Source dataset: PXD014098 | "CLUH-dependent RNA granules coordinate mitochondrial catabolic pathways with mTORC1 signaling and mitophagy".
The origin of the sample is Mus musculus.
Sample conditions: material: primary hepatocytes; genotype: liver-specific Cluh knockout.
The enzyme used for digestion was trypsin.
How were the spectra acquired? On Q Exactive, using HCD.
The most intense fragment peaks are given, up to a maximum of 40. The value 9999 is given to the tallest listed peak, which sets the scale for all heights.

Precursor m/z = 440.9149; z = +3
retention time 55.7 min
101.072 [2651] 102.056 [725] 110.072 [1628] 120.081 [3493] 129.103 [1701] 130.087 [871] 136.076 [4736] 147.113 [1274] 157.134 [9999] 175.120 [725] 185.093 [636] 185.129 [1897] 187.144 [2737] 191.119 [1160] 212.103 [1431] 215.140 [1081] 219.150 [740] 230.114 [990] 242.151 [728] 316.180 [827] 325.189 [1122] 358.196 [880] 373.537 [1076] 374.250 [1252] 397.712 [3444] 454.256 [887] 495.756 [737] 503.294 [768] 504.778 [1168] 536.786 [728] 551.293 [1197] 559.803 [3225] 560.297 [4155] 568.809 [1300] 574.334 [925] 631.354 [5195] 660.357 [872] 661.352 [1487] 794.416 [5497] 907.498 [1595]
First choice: ALQTIYGAEARK (confident)
Mods: none
Chemical formula: C58H97N17O18
Explained intensity: 79%
Backbone bonds with an ion: 9 of 11
Source protein: Succinate dehydrogenase [ubiquinone] flavoprotein subunit, mitochondrial (Sdha, Q8K2B3)
Protein positions: 575-586
Organism: Mus musculus
Measured neutral mass: 1319.723 Da
Cleavage: one end was not made by the enzyme
Order not fixed by the main ion series: A1-L2, A10-R11
Annotated peaks: y1 (147.113), y3 (374.250), y4 (503.294), y5 (574.334), y6 (631.354), y6++ (316.180), y7 (794.416), y7++ (397.712), y8 (907.498), y8++ (454.256), y9++ (504.778), y10++ (568.809), b2 (185.129), y1-H2O (129.103), y1-NH3 (130.087), y10-H2O++ (559.803), y10-NH3++ (560.297), a2 (157.134), int. TI-CO (187.144), int. QT-H2O (212.103), int. TI (215.140), int. QT (230.114), int. LQ (242.151), immonium Q (101.072), immonium E (102.056), immonium Y (136.076)